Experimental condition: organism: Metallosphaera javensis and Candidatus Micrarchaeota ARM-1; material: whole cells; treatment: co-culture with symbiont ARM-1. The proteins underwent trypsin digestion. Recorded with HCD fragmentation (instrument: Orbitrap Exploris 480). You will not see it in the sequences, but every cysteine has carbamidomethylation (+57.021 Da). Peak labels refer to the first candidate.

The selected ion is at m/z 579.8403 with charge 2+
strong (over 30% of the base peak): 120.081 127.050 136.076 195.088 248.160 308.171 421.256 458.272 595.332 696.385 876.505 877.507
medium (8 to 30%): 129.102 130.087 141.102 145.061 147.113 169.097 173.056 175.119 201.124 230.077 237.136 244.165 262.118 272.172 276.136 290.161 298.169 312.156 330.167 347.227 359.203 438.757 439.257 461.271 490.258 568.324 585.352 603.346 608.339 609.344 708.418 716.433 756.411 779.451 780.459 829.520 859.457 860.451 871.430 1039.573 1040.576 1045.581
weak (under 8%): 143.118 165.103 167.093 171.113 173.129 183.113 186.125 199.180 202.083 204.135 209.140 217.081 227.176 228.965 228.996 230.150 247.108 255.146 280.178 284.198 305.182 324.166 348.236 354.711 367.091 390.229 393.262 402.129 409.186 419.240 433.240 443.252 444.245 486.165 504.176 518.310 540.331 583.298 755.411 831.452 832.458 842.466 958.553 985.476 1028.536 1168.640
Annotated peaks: 147.11 is y(1) +K | 305.18 is y(3) +SA | 433.24 is y(5) +GA | 490.26 is y(6) +G | 603.35 is y(7) +L | 716.43 is y(8) +L | 829.52 is y(9) +L | 958.55 is y(10) +E | 1045.58 is y(11) +S | 201.12 is b(2) +IS | 330.17 is b(3) +E | 443.25 is b(4) +L | 129.10 is y(1)-H2O | 130.09 is y(1)-NH3 | 183.11 is b(2)-H2O | 312.16 is b(3)-H2O | 708.42 is b(7)-H2O | 173.13 is a(2)
Putative peptide: ISELLLGGASAK
Certainty: probable, 90%
Mods: none
Elemental formula: C51H91N13O17
Theoretical neutral mass: 1157.6656 Da
Error: +0.4 ppm
Share of listed intensity explained: 15%
Cleavages seen: 9 of 11
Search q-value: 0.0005
Order not fixed by the main ion series: G8-A9, S10-A11
Probable second peptide in the scan: HGIIFQYPAIHVSPR [z=3] - 175.12 is y(1) | 195.09 is b(2) | 272.17 is y(2) | 308.17 is b(3) | 359.20 is y(3) | 421.26 is b(4) | 458.27 is y(4) | 568.32 is b(5) | 595.33 is y(5) | 696.39 is b(6) | 779.45 is y(7) | 876.51 is y(8) | 1039.57 is y(9)